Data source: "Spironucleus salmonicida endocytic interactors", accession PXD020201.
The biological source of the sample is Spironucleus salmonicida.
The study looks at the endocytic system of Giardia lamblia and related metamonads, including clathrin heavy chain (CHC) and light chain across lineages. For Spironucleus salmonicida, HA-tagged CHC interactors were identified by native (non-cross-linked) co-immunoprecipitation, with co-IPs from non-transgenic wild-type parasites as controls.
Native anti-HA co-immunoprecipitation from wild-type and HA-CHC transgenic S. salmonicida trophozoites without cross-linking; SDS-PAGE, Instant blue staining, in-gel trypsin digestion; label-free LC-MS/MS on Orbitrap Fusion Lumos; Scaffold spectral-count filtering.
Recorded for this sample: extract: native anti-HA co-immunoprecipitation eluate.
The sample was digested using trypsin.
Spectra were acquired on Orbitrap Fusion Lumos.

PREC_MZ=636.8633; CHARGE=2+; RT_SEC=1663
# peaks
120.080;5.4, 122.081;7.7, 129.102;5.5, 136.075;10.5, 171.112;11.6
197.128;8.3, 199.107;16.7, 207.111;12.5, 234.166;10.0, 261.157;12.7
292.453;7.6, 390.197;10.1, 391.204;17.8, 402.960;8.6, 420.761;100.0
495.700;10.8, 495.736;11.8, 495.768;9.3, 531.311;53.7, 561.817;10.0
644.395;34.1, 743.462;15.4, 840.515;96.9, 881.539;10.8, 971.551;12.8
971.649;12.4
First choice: AYPTPVLPLSSK
Certainty: 0.90
PTMs: none; Molecular formula: C60H97N13O17; Theoretical neutral mass: 1271.7125 Da; Intensity explained: 70%; Protein match: Dynein heavy chain (SS50377_15593, V6LJN2); Residues: 405-416; Protein's organism: Spironucleus salmonicida
Labelled peaks: y5 531.311, y6 644.395, y7 743.462, y8 840.515, y8²⁺ 420.761, y1-H2O 129.102, a2 207.111, int(PT-CO) 171.112, int(PV) 197.128, int(PT) 199.107, imm. Y 136.075